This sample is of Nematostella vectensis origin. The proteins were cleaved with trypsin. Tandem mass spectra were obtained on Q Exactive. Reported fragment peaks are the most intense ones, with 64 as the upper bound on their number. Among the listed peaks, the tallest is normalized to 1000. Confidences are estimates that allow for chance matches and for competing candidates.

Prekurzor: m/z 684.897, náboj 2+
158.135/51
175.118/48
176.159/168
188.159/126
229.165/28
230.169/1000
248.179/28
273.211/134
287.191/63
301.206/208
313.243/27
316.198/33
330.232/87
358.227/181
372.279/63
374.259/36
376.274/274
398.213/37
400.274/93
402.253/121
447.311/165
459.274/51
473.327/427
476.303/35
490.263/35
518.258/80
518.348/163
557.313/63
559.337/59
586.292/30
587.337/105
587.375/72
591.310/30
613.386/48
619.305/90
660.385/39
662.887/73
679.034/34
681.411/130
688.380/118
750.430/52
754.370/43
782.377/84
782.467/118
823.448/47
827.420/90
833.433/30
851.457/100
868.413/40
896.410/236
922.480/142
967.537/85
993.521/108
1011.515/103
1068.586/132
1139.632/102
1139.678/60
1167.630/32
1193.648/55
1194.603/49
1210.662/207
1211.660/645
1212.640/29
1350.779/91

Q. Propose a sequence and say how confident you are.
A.
* [TMT6plex]-ATGQTYAAK[TMT6plex], probability 0.99

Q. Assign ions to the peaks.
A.
cleaved tag: 230.169
a1: 273.211
b1: 301.206
a2: 374.259
y1: 376.274
b2: 402.253
y2: 447.311
b3: 459.274
y3: 518.348
a4: 559.337
b4: 587.337
a5: 660.385
y4: 681.411
b5: 688.380
b6-18: 833.433
b7: 922.480
y7: 967.537
b8: 993.521
y8: 1068.586

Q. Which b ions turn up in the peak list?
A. b1, b2, b3, b4, b5, b7 and b8.